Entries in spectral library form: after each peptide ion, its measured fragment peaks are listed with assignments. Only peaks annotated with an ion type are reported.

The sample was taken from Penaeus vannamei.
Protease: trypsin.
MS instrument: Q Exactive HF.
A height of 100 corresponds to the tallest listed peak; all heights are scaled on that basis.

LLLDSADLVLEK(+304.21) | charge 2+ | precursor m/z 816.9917
199.1803 76 a2
227.1750 82 b2
256.0921 11 internal DSA-H2O
274.1025 14 internal DSA
316.1487 11 internal LDS
342.2030 14 internal LLD
387.1868 14 internal LDSA
389.1301 11 internal DSAD
451.3156 100 y1
455.2903 9 b4
562.3503 13 y2-H2O
580.3596 37 y2
693.4443 68 y3
728.3814 12 b7
792.5147 36 y4
808.4761 11 precursor-NH3++
905.5974 14 y5
1020.6239 16 y6
Reliability: highly likely, 95%
Next best: LLLDSADIVLEK(+304.21) (less likely, 5%)

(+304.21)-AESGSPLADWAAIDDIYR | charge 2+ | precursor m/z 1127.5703
136.0758 26 imm(Y)
159.0917 23 imm(W)
175.1191 54 y1
201.1237 14 internal ID-CO
229.1178 13 internal ID
321.1566 11 y2-NH3
338.1820 13 y2
348.2489 12 a1
376.2437 100 b1
397.2087 9 internal PLAD
451.2610 66 y3
477.2921 16 a2
505.2866 67 b2
566.2932 71 y4
574.3085 9 b3-H2O
592.3204 27 b3
649.3415 19 b4
681.3198 18 y5
708.3791 20 a5
736.3719 50 b5
794.4088 11 y6
865.4457 17 y7
936.4796 16 y8
946.5123 16 b7
1017.5482 12 b8
1118.5729 15 precursor-H2O++
1122.5579 71 y9
1132.5748 42 b9
1237.5837 13 y10
1308.6216 15 y11
1518.7584 35 y13
1662.8082 14 y15
1749.8376 17 y16
1878.8989 10 y17
Reliability: almost certain, 99%

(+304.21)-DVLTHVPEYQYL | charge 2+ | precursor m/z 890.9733
101.0711 11 imm(Q)
110.0716 75 imm(H)
136.0758 100 imm(Y)
390.1658 31 internal PEY
420.2345 43 b1
423.2249 12 y3
485.2842 24 b6++
518.2250 30 internal PEYQ
519.3033 17 b2
598.3312 13 b8++
632.3880 23 b3
715.4261 19 b4-H2O
733.4379 24 b4
743.8944 12 b10++
812.3828 14 y6
842.5049 15 a5
852.4870 14 b5-H2O
870.4959 47 b5
969.5662 40 b6
Reliability: almost certain, 99%

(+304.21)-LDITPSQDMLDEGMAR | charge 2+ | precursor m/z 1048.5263
175.1192 64 y1
418.2938 55 b1
434.2111 19 y4
533.3211 100 b2
563.2606 52 y5
646.4042 27 b3
729.4471 12 b4-H2O
747.4550 23 b4
922.4097 20 y8
1040.0032 12 precursor-NH3++
1349.5806 31 y12
1450.6329 12 y13
1563.7284 16 y14
Reliability: almost certain, 99%

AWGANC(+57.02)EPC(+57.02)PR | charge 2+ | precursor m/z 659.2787
129.0655 5 internal GA
159.0907 24 imm(W)
175.1193 17 y1
230.1284 53 a2
243.1075 5 internal GAN
255.1445 23 y2-NH3
258.0891 11 internal PC(+57.02)
258.1220 34 b2
272.1710 23 y2
275.0788 5 internal NC(+57.02)
315.1442 34 b3
432.1999 5 y3
512.2280 12 y4-NH3
529.2547 100 y4
640.2869 5 y5-H2O
818.3283 22 y6
915.3349 7 y7-NH3
932.3721 29 y7
1003.4034 14 y8
1043.3975 6 y9-NH3
1060.4286 89 y9
Reliability: almost certain, 99%

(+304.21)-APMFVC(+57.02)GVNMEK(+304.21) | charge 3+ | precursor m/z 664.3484
104.0527 8 imm(M)
133.0428 24 imm(C(cam))
317.1259 12 internal VC(+57.02)G
376.2487 100 b1
451.3147 75 y1
562.3461 14 y2-H2O
580.3582 36 y2
604.3404 55 b3
711.3998 16 y3
723.4171 13 a4
751.4087 64 b4
825.4414 26 y4
850.4771 28 b5
981.5318 7 y6
1067.5289 17 b7
Reliability: almost certain, 99%